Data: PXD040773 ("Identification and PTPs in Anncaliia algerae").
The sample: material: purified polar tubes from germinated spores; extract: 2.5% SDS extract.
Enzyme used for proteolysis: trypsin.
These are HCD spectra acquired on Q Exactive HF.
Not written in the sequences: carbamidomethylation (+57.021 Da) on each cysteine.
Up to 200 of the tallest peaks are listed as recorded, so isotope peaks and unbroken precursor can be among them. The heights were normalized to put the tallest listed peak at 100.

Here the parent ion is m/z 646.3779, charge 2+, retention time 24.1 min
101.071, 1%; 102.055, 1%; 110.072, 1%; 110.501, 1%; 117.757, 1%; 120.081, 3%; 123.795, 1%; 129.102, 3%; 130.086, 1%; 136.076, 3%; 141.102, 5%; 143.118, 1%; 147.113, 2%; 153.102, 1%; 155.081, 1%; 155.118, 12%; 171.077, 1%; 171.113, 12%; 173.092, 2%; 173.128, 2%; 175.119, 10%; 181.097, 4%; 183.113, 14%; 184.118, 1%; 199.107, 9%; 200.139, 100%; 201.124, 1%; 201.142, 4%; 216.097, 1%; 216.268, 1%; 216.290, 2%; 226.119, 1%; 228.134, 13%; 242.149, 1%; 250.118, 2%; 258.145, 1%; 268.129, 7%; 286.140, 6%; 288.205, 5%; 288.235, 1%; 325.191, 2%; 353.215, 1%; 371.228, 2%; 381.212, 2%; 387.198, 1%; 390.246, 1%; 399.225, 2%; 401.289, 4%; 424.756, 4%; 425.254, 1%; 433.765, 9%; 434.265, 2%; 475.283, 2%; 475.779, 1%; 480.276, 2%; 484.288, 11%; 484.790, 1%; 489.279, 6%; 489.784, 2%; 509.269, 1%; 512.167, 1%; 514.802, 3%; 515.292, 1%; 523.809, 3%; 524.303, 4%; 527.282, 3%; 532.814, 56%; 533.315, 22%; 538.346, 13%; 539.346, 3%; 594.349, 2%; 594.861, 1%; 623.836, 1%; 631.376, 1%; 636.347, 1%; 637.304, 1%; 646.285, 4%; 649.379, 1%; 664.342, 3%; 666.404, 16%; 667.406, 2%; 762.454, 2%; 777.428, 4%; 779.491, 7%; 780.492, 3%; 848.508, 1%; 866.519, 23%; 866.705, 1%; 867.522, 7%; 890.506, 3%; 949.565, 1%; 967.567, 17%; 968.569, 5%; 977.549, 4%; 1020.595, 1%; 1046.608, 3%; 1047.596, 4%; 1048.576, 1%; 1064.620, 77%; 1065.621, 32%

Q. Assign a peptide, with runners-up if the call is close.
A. NIPTSIQHIIR
Match probability: 0.99
Alternative assignments: -

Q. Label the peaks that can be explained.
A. immonium Q (101.071) | immonium H (110.072) | int. PT-CO (171.113) | int. SI-CO (173.128) | y_1+ (175.119) | int. PT-H2O (181.097) | int. SI-H2O (183.113) | int. SI-H2O isotope (184.118) | int. PT (199.107) | a_2+ (200.139) | int. SI (201.124) | a_2+ isotope (201.142) | b_2+ (228.134) | int. IQ (242.149) | int. PTS-H2O (268.129) | int. PTS (286.140) | y_2+ (288.205) | b_3+ (325.191) | y_6++ (390.246) | int. IPTS (399.225) | y_3+ (401.289) | y_7-H2O++ (424.756) | y_7-H2O++ isotope (425.254) | y_7++ (433.765) | y_7++ isotope (434.265) | y_8-H2O++ (475.283) | y_8-NH3++ (475.779) | y_8++ (484.288) | y_8++ isotope (484.790) | y_9-H2O++ (523.809) | y_9-NH3++ (524.303) | int. PTSIQ (527.282) | y_9++ (532.814) | y_9++ isotope (533.315) | y_4+ (538.346) | y_4+ isotope (539.346) | y_5-NH3+ (649.379) | int. PTSIQH (664.342) | y_5+ (666.404) | y_5+ isotope (667.406) | y_6+ (779.491) | y_6+ isotope (780.492) | y_7-H2O+ (848.508) | y_7+ (866.519) | y_7+ isotope (867.522) | y_8-H2O+ (949.565) | y_8+ (967.567) | y_8+ isotope (968.569) | y_9-H2O+ (1046.608) | y_9-NH3+ (1047.596) | y_9+ (1064.620) | y_9+ isotope (1065.621)

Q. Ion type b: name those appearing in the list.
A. b2 and b3.

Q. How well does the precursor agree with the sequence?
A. That is an error of +0.3 ppm, since the calculated m/z is 646.3777.

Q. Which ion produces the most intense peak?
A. m/z 200.139 is assigned as a_2+, that is, the first 2 residues (NI), charge 1+, minus CO.

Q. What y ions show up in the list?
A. y1, y2, y3, y4, y5, y6, y7, y8 and y9.